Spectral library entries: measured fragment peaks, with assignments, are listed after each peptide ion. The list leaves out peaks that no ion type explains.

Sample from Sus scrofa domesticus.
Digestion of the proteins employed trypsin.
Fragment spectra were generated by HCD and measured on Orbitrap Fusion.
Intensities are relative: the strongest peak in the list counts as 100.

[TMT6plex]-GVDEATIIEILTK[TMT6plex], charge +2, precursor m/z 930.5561
230.170 100 cleaved tag
358.266 13 a2
376.276 44 y1
477.323 19 y2
501.287 36 b3
590.407 19 y3
630.329 18 b4
701.366 12 b5
802.414 21 b6
832.534 14 y5
915.498 23 b7
945.618 15 y6
1028.579 14 b8
1157.623 17 b9
Probability: 99%